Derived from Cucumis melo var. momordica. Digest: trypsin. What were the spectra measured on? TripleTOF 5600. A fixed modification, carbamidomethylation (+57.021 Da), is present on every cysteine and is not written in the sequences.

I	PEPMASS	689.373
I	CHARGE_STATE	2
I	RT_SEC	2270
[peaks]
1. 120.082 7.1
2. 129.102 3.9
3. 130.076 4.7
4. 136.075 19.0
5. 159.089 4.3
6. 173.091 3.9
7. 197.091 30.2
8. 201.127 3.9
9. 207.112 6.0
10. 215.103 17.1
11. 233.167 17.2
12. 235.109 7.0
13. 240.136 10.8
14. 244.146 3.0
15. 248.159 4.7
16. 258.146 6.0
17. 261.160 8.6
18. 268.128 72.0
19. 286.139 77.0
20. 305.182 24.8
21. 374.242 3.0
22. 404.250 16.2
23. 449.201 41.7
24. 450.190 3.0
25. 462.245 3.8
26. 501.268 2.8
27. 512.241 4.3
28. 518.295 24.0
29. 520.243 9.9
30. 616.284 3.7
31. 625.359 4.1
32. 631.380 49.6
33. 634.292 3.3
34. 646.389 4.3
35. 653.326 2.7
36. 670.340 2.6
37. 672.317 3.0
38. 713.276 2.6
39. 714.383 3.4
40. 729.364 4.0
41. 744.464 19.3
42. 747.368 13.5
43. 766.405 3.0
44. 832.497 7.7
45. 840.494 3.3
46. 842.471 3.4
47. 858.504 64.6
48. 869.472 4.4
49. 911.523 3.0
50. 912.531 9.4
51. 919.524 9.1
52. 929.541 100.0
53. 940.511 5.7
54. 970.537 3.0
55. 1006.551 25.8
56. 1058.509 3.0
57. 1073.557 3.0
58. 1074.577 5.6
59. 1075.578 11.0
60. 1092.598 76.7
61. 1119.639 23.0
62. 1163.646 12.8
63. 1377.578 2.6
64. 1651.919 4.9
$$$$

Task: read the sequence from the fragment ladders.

A precursor at m/z 689.373 with charge 2+ means a neutral mass of 1376.731 Da.

y series, reading in from the C-terminus, initial value water plus a proton (19.018):
y2 248.159: +229.141 = tentatively K + T, order unknown
y3 305.182: +57.023 = G
y4 404.250: +99.068 = V
y5 518.295: +114.045 = N
y6 631.380: +113.085 = L/I
y7 744.464: +113.084 = L/I
y8 858.504: +114.040 = N
y9 929.541: +71.037 = A
y10 1092.598: +163.057 = Y
y11 1163.646: +71.048 = A
The last y ion falls 214.09 short of MH+, which corresponds to tentatively D + V, order unknown

From the N-terminus, the b series, with one proton (1.007) as its origin:
b2 215.103: +214.096 = tentatively D + V, order unknown
b3 286.139: +71.036 = A
b4 449.201: +163.062 = Y
b5 520.243: +71.042 = A
b6 634.292: +114.049 = N
b7 747.368: +113.076 = L/I
b(n) 1073.557: +326.189 = residues not identified by this step
What is left from the last b ion to MH+ less water: 286.17 = residues not identified by this step

Sequence with mass gaps: (214.096 Da)AYANLLNVG(229.141 Da). I and L are not distinguished.

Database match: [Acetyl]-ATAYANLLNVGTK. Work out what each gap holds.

214.096 = [Acetyl]-AT (calculated 214.095)
229.141 = TK (calculated 229.143)
Whole peptide: calculated 1376.730 Da, measured 1376.731.

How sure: 0.99
Ions assigned:
| m/z | ion |
|---|---|
| 248.159 | y2 |
| 305.182 | y3 |
| 404.250 | y4 |
| 518.295 | y5 |
| 631.380 | y6 |
| 744.464 | y7 |
| 858.504 | y8 |
| 929.541 | y9 |
| 1092.598 | y10 |
| 1163.646 | y11 |
| 215.103 | b2 |
| 286.139 | b3 |
| 449.201 | b4 |
| 520.243 | b5 |
| 634.292 | b6 |
| 747.368 | b7 |
| 1073.557 | b10 |
| 129.102 | y1-H2O |
| 501.268 | y5-NH3 |
| 840.494 | y8-H2O |
| 911.523 | y9-H2O |
| 912.531 | y9-NH3 |
| 1074.577 | y10-H2O |
| 1075.578 | y10-NH3 |
| 197.091 | b2-H2O |
| 268.128 | b3-H2O |
| 616.284 | b6-H2O |
| 729.364 | b7-H2O |
| 258.146 | a3 |
| 173.091 | TA internal |
| 207.112 | AY-CO internal |
| 235.109 | AY internal |
| 136.075 | imm(Y) |